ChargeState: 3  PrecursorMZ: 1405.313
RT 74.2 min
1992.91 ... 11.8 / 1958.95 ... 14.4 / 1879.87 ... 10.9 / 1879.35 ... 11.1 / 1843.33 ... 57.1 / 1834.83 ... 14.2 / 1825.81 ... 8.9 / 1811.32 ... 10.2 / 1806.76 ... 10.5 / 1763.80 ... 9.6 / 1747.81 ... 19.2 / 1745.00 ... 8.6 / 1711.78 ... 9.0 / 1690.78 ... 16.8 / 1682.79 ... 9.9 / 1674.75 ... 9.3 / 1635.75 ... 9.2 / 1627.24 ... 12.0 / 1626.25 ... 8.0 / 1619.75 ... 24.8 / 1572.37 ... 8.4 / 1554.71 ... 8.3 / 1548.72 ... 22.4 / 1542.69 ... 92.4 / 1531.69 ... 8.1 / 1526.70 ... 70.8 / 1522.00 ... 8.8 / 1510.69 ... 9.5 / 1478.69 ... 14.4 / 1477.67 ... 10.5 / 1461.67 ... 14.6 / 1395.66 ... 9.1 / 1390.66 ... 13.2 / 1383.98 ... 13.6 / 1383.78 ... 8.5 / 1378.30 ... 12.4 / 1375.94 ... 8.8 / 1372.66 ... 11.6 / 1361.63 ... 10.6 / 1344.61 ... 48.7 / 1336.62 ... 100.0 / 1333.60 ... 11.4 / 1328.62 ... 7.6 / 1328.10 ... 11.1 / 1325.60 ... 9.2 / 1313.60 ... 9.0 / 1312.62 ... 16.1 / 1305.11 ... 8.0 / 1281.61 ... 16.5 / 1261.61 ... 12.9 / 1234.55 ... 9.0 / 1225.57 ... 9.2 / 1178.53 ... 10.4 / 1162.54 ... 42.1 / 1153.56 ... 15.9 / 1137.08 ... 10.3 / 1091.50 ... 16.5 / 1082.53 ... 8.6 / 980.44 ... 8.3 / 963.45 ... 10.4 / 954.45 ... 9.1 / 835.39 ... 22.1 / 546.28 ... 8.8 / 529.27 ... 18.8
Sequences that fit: {"DRVSAPPGSSAQQNM[Oxidation]PPQMM[Oxidation]GGPIQASAEVAQQGTMWQGR": 0.40, "DRVSAPPGSSAQQNM[Oxidation]PPQM[Oxidation]MGGPIQASAEVAQQGTMWQGR": 0.40, "DRVSAPPGSSAQQNMPPQM[Oxidation]M[Oxidation]GGPIQASAEVAQQGTMWQGR": 0.05}
The doubt is over which residue is modified.
Protein's organism: Mus musculus
Neutral mass: 4212.917 Da
Peaks accounted for for the leading candidate:
546.28	y4+
835.39	y7+
963.45	y8+
1091.50	y9+
1162.54	y10+
1261.61	y11+
1390.66	y12+
1548.72	y14+
1619.75	y15+
1747.81	y16+
1336.62	y25++
1843.33	y35++
529.27	b5+
954.45	b10+
1153.56	b12+
1281.61	b13+
1395.66	b14+
1542.69	b15+
1333.60	b26++
1526.70	b30++
1626.25	b32++
1834.83	b36++
1531.69	y14-NH3+
1328.10	y25-NH3++
1811.32	y35-CH4SO++
1478.69	b15-CH4SO+
1825.81	b36-H2O++
1383.98	precursor-CH4SO+++

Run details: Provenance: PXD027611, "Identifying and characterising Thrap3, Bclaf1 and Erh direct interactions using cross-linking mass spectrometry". The sample is from Mus musculus. The sample: strain: mouse embryonic stem cells; material: nuclear extract; treatment: DSSO cross-linking; extract: anti-ARID1A immunoprecipitation, high-pH reversed-phase fractionated. The protease used was trypsin. Spectra were recorded on Orbitrap Fusion Lumos using CID fragmentation.